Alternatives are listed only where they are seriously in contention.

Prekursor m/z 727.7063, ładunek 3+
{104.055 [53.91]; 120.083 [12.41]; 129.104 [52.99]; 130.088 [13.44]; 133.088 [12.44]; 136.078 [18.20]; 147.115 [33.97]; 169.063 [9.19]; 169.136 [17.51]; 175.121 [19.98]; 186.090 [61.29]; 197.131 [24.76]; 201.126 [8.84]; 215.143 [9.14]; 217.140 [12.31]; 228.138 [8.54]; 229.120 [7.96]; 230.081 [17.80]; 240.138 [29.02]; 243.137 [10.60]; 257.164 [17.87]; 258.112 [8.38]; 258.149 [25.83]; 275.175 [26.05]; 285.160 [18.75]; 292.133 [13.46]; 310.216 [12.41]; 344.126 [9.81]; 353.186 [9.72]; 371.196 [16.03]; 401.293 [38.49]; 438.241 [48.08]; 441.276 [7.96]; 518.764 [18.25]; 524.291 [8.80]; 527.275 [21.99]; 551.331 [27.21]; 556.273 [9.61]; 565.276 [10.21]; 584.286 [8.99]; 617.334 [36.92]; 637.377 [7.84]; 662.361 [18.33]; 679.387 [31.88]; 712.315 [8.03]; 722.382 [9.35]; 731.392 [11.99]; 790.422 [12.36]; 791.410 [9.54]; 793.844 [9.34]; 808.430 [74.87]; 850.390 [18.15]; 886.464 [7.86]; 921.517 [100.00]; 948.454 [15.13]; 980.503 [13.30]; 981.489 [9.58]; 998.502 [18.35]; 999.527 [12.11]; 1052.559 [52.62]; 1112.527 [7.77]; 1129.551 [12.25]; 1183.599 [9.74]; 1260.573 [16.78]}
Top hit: EKNGLLNDNMMLEQLYQK 99%
PTMs: none | Theoretical neutral mass: 2180.0606 Da | Precursor error: +16.7 ppm | Backbone bonds with an ion: 10 of 17 | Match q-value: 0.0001 | Precursor neutral mass: 2180.097 Da | Residues the ladder does not order: E1-K2, N3-N9
Marked peaks: imm(M) = 104.06, y1-H2O = 129.10, y1-NH3 = 130.09, imm(Y) = 136.08, y1 = 147.12, int. LE-CO = 215.14, int. LN = 228.14, int. ND = 230.08, b2-H2O = 240.14, int. LE = 243.14, y2-H2O = 257.16, int. EQ = 258.11, b2 = 258.15, y2 = 275.18, int. NGL = 285.16, int. YQ = 292.13, int. NDN = 344.13, int. LEQ-H2O = 353.19, int. LEQ = 371.20, y3 = 438.24, b5-H2O = 524.29, y4 = 551.33, b10-H2O 2+ = 556.27, b10 2+ = 565.28, b6-H2O = 637.38, y5-NH3 = 662.36, y5 = 679.39, y6-H2O = 790.42, y6-NH3 = 791.41, y6 = 808.43, y7 = 921.52, b9 = 998.50, y8 = 1052.56, b10-NH3 = 1112.53, b10 = 1129.55, y9 = 1183.60

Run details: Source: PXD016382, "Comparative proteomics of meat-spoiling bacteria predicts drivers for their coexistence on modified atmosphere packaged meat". The sample: material: bacterial cells; medium: meat simulation medium; time: exponential growth phase. Digestion enzyme: trypsin. The peptide ions were fragmented by HCD; the mass spectrometer was Q Exactive HF-X.